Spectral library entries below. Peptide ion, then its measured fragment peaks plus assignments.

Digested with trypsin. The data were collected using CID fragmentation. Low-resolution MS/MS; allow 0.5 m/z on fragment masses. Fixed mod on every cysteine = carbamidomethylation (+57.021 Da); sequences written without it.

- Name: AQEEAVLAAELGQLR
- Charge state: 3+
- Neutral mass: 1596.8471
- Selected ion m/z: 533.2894
# mass, Intensity, Annotation
210.1, 93, 
220.9, 99, 
322.0, 39, 
369.0, 87, 
370.2, 32, 
376.1, 37, 
385.1, 36, 
391.1, 38, 
404.1, 49, 
416.2, 74, y3
421.0, 999, 
421.9, 100, 
429.5, 33, 
442.2, 126, b9²⁺
443.1, 39, 
451.1, 57, 
456.2, 41, y4-NH3
457.6, 38, 
473.2, 459, y4
474.0, 81, y4 13C
480.0, 30, 
482.3, 66, 
483.3, 43, 
484.9, 39, 
485.9, 49, y9²⁺
488.2, 50, 
497.1, 51, 
498.2, 108, b10-H2O²⁺ or b10-NH3²⁺
499.3, 32, 
502.9, 36, 
506.8, 122, b10²⁺
507.6, 33, 
510.9, 47, 
513.1, 105, 
514.0, 79, 
515.1, 266, 
516.1, 191, 
517.0, 215, 
517.9, 71, 
521.0, 136, 
522.2, 68, 
523.5, 105, 
524.4, 98, 
527.1, 51, 
546.1, 38, 
563.4, 417, b11²⁺
564.2, 85, 
582.2, 41, 
583.2, 51, 
584.3, 35, 
586.3, 68, y5
591.7, 39, 
628.2, 61, b6
629.2, 34, 
656.1, 39, 
699.9, 64, y13²⁺
712.5, 65, 
715.3, 50, y6
741.3, 33, b7
786.4, 35, y7
812.4, 30, b8
813.4, 37, 
1012.4, 100, b10
1013.6, 78, b10 13C
END
Est. probability: 99%